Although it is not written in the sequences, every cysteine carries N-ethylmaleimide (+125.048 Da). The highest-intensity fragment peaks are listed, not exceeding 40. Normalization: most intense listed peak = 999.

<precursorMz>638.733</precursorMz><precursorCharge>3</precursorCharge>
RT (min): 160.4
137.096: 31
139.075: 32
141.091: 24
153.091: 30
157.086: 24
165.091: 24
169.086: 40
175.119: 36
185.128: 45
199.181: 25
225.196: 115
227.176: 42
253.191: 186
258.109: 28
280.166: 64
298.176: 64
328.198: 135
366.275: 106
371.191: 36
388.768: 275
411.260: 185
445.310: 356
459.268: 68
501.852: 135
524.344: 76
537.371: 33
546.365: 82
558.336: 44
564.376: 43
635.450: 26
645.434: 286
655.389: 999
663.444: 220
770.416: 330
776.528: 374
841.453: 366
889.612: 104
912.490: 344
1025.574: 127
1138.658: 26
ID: (+26)-LLLPTVLLLAADPVANVR, 0.80
Ion assignments:
- 175.119: y_1+
- 185.128: int LA
- 199.181: int LL-CO
- 225.196: a_2+
- 227.176: int LL
- 253.191: b_2+
- 258.109: int AAD
- 280.166: int PTV-H2O
- 298.176: int PTV
- 328.198: y_6++
- 366.275: b_3+
- 371.191: int LAAD
- 411.260: int LPTV
- 459.268: y_4+
- 524.344: int PTVLL
- 546.365: b_5-H2O+
- 558.336: y_5+
- 564.376: b_5+
- 635.450: a_6+
- 645.434: b_6-H2O+
- 655.389: y_6+
- 663.444: b_6+
- 770.416: y_7+
- 776.528: b_7+
- 841.453: y_8+
- 889.612: b_8+
- 912.490: y_9+
- 1025.574: y_10+
- 1138.658: y_11+

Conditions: Sample from Drosophila melanogaster. The sample: strain: S2R+; material: cells; silac mix: Hakai knockdown (heavy) vs lacZ control knockdown (light), forward. Protein cleavage by trypsin. Which instrument and fragmentation? Q Exactive Plus and HCD.